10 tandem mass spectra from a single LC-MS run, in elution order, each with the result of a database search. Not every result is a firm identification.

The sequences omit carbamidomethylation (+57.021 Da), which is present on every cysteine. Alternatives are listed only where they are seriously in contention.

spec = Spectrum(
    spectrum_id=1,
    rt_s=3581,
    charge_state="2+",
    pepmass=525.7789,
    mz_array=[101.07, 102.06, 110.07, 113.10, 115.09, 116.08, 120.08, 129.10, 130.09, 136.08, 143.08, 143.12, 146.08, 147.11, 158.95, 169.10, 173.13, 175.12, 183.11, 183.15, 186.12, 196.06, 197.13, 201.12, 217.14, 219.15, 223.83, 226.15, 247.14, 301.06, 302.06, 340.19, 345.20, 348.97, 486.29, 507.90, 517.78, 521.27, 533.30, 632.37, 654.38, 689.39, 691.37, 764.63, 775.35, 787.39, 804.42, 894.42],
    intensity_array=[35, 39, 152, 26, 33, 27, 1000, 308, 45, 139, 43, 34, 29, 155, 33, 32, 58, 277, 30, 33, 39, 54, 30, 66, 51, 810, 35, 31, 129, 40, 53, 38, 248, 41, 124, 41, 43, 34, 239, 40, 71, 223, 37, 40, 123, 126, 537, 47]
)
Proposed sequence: FVDGVSTVAR
ID confidence: 0.55
Fragment matches:
ion	m/z
F immonium	120.08
internal TV-CO	173.13
y1	175.12
internal TV-H2O	183.11
internal TV	201.12
a2	219.15
b2	247.14
y7^2+	345.20
y5	533.30
y6	632.37
y7	689.39
b8-H2O	787.39
y8	804.42

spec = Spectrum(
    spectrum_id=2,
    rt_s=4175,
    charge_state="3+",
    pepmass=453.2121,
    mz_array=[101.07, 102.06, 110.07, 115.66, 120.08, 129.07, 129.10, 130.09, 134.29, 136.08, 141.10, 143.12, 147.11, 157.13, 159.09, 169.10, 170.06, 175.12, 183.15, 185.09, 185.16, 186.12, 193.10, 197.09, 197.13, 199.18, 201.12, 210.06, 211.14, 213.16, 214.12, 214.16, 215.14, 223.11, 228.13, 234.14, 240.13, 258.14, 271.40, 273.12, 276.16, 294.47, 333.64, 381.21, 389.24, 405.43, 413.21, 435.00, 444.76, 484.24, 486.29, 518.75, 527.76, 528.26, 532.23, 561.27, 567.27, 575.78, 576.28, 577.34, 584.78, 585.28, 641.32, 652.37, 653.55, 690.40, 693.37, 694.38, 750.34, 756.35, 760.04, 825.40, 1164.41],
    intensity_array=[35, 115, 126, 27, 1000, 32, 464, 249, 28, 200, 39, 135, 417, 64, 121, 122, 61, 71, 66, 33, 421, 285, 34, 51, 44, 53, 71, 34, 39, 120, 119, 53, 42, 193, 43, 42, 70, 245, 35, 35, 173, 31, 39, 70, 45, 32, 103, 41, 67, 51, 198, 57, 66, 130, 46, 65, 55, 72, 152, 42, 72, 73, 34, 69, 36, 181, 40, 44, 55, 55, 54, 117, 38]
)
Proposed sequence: not identified

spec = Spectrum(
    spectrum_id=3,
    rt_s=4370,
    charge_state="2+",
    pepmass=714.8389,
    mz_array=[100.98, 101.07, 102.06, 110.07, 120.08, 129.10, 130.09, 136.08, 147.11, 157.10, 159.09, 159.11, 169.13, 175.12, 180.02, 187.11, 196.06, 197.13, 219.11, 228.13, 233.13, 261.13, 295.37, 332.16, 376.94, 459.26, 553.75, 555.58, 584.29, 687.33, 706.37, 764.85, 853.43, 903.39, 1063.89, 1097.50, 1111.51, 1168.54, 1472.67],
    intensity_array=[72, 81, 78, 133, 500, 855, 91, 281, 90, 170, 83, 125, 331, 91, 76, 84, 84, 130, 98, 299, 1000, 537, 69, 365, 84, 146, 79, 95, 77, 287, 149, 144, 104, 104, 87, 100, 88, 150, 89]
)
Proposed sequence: unknown

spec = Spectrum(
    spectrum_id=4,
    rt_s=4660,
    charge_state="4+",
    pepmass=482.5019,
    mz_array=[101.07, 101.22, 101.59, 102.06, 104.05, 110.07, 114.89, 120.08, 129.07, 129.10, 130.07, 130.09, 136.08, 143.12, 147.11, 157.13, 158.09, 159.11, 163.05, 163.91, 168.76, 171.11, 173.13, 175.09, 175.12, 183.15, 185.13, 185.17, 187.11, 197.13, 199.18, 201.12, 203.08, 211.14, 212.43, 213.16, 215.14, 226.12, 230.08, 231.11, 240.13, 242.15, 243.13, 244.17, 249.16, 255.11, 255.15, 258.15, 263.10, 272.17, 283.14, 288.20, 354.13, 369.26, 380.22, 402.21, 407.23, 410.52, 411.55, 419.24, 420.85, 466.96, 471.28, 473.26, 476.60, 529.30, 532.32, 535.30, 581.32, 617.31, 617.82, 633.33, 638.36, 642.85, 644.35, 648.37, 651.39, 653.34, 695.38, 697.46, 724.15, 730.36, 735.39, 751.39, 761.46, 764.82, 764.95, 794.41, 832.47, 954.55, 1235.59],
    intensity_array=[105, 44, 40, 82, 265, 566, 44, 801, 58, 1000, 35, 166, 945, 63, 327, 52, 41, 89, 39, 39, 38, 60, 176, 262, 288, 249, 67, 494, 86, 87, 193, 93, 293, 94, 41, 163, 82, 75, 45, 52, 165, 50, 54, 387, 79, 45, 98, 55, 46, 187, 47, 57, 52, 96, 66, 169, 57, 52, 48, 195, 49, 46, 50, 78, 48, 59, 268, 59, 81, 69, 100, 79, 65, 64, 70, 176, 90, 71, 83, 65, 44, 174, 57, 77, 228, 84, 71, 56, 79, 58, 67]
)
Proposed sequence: unidentified

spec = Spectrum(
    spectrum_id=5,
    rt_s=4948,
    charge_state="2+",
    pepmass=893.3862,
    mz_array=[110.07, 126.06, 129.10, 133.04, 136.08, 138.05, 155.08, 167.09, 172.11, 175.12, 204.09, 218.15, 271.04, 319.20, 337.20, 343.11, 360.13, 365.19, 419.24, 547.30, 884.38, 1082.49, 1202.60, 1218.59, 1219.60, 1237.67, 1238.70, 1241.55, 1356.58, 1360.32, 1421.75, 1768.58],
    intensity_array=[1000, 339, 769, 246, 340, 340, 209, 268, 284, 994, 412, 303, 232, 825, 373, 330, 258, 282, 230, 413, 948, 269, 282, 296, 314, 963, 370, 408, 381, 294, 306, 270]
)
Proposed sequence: QACANCEYELQMLR
ID confidence: 0.75
Fragment matches:
ion	m/z
C(cam) immonium	133.04
Y immonium	136.08
a2	172.11
y1	175.12
b3-NH3	343.11
b3	360.13
y3	419.24
y4	547.30
precursor-H2O^2+	884.38
y9	1241.55

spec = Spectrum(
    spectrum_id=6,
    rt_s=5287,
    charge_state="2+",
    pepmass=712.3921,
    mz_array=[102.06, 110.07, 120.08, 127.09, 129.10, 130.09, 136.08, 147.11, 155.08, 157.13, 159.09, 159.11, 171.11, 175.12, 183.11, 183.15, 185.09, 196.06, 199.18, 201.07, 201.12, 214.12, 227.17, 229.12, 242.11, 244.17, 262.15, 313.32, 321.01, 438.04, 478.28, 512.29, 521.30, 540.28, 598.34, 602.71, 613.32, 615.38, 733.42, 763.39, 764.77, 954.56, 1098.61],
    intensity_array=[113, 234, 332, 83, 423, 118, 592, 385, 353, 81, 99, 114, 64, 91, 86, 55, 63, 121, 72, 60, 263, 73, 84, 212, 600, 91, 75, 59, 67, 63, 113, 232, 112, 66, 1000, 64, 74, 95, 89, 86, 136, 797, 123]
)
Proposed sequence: LDPGSPELQQVLK
ID confidence: 0.95
Mods: none; Share of listed intensity explained: 61%
Fragment matches:
ion	m/z
E immonium	102.06
internal PG-CO	127.09
y1-H2O	129.10
y1-NH3	130.09
y1	147.11
internal PG	155.08
internal SP	185.09
a2	201.12
b2	229.12
internal PGS	242.11
y9-H2O^2+	512.29
y9^2+	521.30
y11^2+	598.34
y5	615.38
y8	954.56
y10	1098.61

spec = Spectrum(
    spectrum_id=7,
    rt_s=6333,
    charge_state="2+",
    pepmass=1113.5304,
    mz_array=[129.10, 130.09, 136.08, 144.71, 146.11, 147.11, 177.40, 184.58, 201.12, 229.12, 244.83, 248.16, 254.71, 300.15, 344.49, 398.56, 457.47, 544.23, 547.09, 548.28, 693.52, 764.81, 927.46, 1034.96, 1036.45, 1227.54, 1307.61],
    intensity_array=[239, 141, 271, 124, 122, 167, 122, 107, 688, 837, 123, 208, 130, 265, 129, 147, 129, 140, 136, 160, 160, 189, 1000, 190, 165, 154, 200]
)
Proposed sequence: unidentified

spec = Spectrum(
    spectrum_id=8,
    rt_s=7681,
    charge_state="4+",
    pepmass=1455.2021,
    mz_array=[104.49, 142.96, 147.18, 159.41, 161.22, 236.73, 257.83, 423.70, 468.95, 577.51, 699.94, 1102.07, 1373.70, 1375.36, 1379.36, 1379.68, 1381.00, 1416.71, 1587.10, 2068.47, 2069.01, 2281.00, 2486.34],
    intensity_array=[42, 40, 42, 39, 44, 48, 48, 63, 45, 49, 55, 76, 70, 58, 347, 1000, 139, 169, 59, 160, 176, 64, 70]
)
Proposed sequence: unassigned

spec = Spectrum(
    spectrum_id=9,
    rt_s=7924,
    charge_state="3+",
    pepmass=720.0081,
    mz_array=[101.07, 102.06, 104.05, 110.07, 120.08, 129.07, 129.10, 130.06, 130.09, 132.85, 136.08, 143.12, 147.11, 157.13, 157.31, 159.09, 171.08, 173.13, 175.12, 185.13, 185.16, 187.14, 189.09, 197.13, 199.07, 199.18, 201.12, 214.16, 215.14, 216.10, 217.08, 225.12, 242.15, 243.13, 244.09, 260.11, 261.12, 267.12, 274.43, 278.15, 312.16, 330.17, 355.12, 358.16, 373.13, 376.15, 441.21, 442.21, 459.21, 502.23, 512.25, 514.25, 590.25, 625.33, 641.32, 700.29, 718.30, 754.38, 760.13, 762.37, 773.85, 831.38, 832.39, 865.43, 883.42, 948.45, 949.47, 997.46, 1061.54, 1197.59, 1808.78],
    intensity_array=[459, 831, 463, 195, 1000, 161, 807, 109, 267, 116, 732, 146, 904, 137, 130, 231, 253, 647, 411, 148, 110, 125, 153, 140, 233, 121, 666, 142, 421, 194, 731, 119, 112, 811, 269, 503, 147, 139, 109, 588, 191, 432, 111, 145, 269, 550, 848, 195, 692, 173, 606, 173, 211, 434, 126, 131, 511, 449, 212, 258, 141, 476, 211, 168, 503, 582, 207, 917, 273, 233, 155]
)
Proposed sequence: unassigned

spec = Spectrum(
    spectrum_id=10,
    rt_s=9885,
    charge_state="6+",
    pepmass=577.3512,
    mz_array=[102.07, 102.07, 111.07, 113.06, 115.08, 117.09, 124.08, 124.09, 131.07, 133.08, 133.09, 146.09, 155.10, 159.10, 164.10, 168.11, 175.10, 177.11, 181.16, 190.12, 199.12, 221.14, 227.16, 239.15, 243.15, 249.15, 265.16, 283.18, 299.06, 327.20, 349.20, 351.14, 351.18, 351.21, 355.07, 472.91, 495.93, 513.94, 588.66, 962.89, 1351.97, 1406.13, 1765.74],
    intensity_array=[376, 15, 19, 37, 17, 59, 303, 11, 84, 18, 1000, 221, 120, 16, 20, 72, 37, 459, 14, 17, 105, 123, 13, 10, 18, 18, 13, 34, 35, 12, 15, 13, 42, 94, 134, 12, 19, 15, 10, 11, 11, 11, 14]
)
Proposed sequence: no peptide assigned

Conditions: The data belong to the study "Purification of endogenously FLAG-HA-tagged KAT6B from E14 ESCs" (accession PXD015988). The sample was sourced from Mus musculus. Experimental condition: strain: E14 embryonic stem cells; material: nuclear extract; genotype: endogenous N-terminal FLAG-HA-tagged Kat6b; treatment: FLAG affinity purification, bait KAT6B; extract: anti-FLAG pull-down eluate, in-gel trypsin digest. The proteins were cleaved with trypsin. Data were collected with HCD fragmentation on Orbitrap Fusion Lumos.